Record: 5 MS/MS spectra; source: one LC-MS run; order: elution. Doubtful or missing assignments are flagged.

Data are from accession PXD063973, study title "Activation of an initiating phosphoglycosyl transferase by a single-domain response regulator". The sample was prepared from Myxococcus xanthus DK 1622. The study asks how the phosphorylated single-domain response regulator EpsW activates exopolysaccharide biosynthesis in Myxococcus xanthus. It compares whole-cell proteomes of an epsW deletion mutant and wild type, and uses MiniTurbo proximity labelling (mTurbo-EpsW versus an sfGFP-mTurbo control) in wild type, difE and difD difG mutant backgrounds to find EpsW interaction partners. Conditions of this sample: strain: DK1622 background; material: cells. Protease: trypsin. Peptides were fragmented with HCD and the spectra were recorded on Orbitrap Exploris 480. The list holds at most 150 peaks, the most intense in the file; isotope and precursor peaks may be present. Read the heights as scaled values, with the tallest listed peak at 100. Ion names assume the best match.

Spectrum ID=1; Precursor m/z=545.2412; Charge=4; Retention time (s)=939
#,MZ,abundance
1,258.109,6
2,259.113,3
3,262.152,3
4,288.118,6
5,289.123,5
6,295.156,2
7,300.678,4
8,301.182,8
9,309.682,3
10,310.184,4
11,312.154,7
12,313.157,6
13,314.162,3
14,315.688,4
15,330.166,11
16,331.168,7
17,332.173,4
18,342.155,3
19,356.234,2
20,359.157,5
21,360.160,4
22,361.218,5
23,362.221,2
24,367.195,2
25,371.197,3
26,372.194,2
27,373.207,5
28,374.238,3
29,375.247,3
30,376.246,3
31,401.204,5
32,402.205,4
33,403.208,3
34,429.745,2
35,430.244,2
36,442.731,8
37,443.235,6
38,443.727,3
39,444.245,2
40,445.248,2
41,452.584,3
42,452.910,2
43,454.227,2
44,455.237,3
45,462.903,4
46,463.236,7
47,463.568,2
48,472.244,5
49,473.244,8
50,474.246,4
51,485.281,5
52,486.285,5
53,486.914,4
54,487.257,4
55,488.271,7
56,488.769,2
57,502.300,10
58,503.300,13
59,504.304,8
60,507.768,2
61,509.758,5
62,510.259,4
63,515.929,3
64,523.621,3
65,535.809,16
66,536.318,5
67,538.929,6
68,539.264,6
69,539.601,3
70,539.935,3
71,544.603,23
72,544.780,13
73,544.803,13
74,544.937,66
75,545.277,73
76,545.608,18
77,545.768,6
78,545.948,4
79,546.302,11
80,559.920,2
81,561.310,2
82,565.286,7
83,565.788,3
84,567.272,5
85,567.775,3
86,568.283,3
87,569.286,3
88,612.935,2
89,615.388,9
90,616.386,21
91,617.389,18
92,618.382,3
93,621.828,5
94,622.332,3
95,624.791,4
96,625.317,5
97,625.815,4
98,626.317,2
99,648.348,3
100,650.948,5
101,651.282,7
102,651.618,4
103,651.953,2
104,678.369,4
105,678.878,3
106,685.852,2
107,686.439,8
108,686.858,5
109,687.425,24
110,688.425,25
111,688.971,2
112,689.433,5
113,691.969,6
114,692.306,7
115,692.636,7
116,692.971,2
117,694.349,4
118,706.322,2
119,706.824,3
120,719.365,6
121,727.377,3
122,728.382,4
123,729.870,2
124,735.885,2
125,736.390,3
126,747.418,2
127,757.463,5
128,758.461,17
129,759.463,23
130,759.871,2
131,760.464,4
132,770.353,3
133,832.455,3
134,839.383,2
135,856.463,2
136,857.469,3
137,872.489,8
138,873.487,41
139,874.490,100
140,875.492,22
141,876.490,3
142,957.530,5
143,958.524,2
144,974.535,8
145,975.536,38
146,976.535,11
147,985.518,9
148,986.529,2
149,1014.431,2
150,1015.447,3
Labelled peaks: [(315.688, "y5++"), (373.207, "y6++ +D"), (429.745, "y7++ +L"), (509.758, "y8++ +C(+57.02)"), (567.272, "y9++ +N(+0.98)"), (624.791, "y10++ +D"), (706.322, "y11++ +Y"), (770.353, "y12++ +Q"), (612.935, "y14+++ +C(+57.02)H"), (650.948, "y15+++ +N"), (727.377, "y6-H2O"), (728.382, "y6-NH3"), (430.244, "y7++ iso1"), (510.259, "y8++ iso1"), (567.775, "y9++ iso1"), (651.282, "y15+++ iso1"), (651.618, "y15+++ iso2"), (651.953, "y15+++ iso3"), (706.824, "y11++ iso1")]
Candidate: NLNC(+57.02)HQYDN(+0.98)C(+57.02)LDEAVRR (0.90)
PTMs: carbamidomethylation on C4, deamidation on N9 and carbamidomethylation on C10
Molecular formula: C87H136N30O32S2
Intensity explained: 6%
Bonds covered: 10 of 16
Taxon: Myxococcus xanthus

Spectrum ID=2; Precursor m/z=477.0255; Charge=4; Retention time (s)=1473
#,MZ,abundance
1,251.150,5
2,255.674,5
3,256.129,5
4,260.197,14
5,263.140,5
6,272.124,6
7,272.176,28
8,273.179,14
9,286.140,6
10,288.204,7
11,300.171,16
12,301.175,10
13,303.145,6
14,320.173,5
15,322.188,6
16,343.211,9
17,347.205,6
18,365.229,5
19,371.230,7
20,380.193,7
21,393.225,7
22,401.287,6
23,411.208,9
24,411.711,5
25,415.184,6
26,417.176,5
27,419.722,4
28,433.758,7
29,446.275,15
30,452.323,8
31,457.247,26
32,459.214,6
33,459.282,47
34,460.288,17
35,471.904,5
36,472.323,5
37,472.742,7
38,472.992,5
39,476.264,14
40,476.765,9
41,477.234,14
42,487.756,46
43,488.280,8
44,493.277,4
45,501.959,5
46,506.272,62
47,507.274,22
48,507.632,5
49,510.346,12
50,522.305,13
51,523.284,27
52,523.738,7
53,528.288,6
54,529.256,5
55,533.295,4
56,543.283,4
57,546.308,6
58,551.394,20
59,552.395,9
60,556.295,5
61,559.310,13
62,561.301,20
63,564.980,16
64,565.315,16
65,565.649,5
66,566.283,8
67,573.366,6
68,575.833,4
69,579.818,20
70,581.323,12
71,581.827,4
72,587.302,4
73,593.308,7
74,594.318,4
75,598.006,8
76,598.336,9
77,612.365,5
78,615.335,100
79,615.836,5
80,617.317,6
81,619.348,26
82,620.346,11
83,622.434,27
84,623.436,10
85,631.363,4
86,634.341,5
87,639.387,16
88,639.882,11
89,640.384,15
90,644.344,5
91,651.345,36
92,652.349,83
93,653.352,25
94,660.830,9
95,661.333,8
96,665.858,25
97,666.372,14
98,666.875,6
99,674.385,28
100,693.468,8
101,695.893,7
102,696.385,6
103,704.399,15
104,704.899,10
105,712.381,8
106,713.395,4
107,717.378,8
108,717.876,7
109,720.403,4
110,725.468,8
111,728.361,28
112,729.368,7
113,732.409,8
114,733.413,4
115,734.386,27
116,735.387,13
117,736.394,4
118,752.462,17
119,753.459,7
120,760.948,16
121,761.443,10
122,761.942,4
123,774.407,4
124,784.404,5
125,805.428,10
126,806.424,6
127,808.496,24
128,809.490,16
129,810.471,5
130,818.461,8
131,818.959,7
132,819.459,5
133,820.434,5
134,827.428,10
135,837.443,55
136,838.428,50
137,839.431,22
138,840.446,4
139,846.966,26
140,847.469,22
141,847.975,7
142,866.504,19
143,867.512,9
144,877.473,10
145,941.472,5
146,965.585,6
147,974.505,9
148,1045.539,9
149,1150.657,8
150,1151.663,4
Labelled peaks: [(260.197, "y2 +IK"), (510.346, "y4 +HI"), (255.674, "y4++"), (639.387, "y5 +E"), (752.462, "y6 +L"), (866.504, "y7 +N"), (433.758, "y7++"), (965.585, "y8 +V"), (1150.657, "y10 +GQ"), (575.833, "y10++"), (704.399, "y12++ +EK"), (760.948, "y13++ +L"), (507.632, "y13+++"), (818.461, "y14++ +D"), (846.966, "y15++ +G"), (564.980, "y15+++"), (598.006, "y16+++ +V"), (631.363, "y11-NH3++"), (695.893, "y12-NH3++"), (565.315, "y15+++ iso1"), (565.649, "y15+++ iso2"), (598.336, "y16+++ iso1"), (704.899, "y12++ iso1"), (753.459, "y6 iso1"), (761.443, "y13++ iso1"), (761.942, "y13++ iso2"), (818.959, "y14++ iso1"), (819.459, "y14++ iso2"), (847.469, "y15++ iso1"), (847.975, "y15++ iso2"), (867.512, "y7 iso1"), (1151.663, "y10 iso1")]
Candidate: IVGDLEKGQVNLEHIIK (0.90)
PTMs: none
Molecular formula: C85H145N23O26
Intensity explained: 17%
Bonds covered: 12 of 16
Taxon: Myxococcus xanthus

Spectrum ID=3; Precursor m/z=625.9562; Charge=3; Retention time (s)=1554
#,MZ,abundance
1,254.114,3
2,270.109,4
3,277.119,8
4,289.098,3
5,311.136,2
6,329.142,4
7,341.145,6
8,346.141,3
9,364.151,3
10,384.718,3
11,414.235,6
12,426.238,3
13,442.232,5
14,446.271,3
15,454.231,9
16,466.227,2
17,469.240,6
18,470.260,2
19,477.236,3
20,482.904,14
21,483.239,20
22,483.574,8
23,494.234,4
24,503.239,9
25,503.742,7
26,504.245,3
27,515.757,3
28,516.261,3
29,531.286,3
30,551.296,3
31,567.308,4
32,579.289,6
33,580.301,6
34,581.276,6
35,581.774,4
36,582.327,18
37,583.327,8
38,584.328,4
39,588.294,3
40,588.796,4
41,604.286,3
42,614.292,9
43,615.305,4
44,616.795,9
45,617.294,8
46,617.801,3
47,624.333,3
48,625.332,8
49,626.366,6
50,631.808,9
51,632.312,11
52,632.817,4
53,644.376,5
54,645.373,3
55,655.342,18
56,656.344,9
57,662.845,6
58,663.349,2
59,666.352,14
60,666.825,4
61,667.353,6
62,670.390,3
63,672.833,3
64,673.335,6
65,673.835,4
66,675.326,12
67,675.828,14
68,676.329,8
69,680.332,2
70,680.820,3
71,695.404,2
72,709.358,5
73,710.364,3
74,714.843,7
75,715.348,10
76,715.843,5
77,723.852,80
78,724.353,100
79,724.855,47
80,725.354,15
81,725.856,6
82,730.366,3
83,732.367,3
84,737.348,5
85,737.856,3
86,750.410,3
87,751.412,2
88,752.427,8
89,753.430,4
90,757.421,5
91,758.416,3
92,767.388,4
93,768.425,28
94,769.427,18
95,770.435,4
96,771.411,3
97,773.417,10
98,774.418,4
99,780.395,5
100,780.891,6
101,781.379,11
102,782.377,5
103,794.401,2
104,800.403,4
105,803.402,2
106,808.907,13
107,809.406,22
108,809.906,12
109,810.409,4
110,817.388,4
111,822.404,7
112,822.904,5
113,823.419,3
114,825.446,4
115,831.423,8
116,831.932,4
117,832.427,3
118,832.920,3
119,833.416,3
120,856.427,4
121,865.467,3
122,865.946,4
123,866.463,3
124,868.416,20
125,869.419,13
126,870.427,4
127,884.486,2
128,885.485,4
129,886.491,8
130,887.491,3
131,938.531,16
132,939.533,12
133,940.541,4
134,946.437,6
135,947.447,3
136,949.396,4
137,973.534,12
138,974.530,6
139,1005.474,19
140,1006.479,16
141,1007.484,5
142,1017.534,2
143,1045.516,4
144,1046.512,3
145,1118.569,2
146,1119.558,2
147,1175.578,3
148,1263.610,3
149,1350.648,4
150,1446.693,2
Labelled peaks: [(580.301, "y5"), (709.358, "y6 +E"), (856.427, "y7 +F"), (614.292, "b5"), (949.396, "b8 +YGD"), (710.364, "y6 iso1")]
Candidate: HFTDLYGDAFEQAYAK (0.50)

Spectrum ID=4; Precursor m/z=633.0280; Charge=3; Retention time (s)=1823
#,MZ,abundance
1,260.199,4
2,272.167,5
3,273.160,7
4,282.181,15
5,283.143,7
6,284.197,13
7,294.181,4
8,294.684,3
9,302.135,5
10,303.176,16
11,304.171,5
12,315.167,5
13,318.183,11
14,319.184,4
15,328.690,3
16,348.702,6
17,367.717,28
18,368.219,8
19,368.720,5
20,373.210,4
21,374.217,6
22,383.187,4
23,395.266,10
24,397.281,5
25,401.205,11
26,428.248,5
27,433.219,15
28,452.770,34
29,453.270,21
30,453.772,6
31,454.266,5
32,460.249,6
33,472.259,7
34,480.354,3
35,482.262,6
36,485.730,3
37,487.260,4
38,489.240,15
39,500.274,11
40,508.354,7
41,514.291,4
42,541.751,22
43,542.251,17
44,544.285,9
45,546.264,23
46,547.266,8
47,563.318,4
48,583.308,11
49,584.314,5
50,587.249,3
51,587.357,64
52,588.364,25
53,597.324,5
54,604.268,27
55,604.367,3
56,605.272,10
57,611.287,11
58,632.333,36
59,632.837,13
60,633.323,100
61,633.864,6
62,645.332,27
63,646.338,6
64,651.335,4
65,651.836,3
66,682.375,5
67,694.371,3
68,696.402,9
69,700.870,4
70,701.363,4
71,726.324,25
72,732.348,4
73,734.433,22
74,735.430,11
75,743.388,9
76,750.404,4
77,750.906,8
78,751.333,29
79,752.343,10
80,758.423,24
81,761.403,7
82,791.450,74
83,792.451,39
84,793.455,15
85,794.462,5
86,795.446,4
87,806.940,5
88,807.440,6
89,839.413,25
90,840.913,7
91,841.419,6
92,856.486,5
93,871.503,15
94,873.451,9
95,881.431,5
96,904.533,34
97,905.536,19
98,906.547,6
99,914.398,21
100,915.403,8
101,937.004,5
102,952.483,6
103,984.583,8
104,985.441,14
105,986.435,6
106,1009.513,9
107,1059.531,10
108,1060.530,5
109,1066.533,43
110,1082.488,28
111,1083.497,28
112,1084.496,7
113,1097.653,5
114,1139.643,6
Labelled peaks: [(303.176, "y2 +QR"), (489.240, "y4 +AD"), (546.264, "y5 +G"), (645.332, "y6 +V"), (758.423, "y7 +L"), (873.451, "y8 +D"), (1059.531, "y9 +W"), (651.335, "y11++ +NK"), (700.870, "y12++ +V"), (750.404, "y13++ +V"), (806.940, "y14++ +I"), (856.486, "y15++ +V"), (284.197, "b3 +ALV"), (397.281, "b4 +I"), (547.266, "y5 iso1"), (646.338, "y6 iso1"), (651.836, "y11++ iso1"), (750.906, "y13++ iso1"), (807.440, "y14++ iso1"), (1060.530, "y9 iso1")]
Candidate: ALVIVVNKWDLVGADQR as its M+1 isotope (0.99)
PTMs: none
Molecular formula: C86H142N24O24
Intensity explained: 14%
Bonds covered: 12 of 16
Taxon: Myxococcus xanthus

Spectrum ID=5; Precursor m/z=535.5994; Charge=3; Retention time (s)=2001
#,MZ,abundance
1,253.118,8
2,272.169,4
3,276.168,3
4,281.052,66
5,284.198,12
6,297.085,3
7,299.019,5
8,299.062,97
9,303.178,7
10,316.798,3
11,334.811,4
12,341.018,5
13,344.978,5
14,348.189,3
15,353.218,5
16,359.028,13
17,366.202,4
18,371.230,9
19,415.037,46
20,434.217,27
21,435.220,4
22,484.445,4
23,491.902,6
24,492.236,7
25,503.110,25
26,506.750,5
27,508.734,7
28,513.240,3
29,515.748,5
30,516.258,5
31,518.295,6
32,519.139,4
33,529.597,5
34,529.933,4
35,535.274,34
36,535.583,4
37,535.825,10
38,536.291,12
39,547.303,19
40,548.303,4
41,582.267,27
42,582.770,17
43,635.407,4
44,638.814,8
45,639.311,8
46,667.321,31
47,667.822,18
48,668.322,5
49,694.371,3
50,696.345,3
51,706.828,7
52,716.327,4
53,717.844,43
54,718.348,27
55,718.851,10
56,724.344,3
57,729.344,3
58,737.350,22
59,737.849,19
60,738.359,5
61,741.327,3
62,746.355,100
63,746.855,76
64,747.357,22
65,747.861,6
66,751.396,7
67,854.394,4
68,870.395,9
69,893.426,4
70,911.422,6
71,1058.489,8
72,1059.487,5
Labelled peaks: [(303.178, "y2 +QR"), (434.217, "y3 +M"), (547.303, "y4 +I"), (694.371, "y5 +F"), (751.396, "y6 +G"), (508.734, "y9++ +GGE(+21.98)"), (582.267, "y10++ +F"), (638.814, "y11++ +L"), (667.321, "y12++ +G"), (717.844, "y13++ +T"), (746.355, "y14++ +G"), (854.394, "b9"), (911.422, "b10 +G"), (1058.489, "b11 +F"), (737.350, "y14-H2O++"), (529.597, "precursor-H2O+++"), (435.220, "y3 iso1"), (529.933, "precursor-H2O+++ iso1"), (548.303, "y4 iso1"), (582.770, "y10++ iso1"), (639.311, "y11++ iso1"), (667.822, "y12++ iso1"), (668.322, "y12++ iso2"), (718.348, "y13++ iso1"), (718.851, "y13++ iso2"), (737.849, "y14-H2O++ iso1"), (746.855, "y14++ iso1"), (747.357, "y14++ iso2"), (747.861, "y14++ iso3"), (1059.487, "b11 iso1")]
Candidate: LGTGLFGGEGFIMQR with a sodium ion in place of a proton (+21.982 Da) (unlocalised) (0.90)
Taxon: Myxococcus xanthus